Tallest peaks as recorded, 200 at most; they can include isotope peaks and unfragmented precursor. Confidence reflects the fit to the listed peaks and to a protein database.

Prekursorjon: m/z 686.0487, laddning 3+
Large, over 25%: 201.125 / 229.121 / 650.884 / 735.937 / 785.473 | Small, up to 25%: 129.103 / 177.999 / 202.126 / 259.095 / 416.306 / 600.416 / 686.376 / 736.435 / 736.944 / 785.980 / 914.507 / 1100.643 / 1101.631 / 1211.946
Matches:
1. DLEEVGLTVEELEAIRLK 90%
Theoretical neutral mass: 2055.1100 Da | Precursor error: +7.0 ppm | Bonds covered: 6 of 17 | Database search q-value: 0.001 | Stretches of unproven order: D1-L2, G6-L7, T8-V9, E10-I15, R16-K18
Assigned peaks: 129.103 [y1-H2O], 201.125 [a2], 202.126 [a2 isotope], 229.121 [b2], 259.095 [int EE], 416.306 [y3], 650.884 [y11 2+], 735.937 [y13 2+], 736.435 [y13 2+ isotope], 785.473 [y14 2+], 785.980 [y14 2+ isotope], 1100.643 [y9]

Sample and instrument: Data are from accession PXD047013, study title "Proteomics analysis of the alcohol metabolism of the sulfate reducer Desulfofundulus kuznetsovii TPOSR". The sample was taken from Desulfofundulus sp. TPOSR. Experimental condition: strain: TPOSR (DSM 110707); genome: GCF_011393055.1; material: cells; treatment: methanol (20 mM) as electron donor; time: mid-exponential phase. The protease used was trypsin. Data were collected with HCD fragmentation on Orbitrap Exploris 480.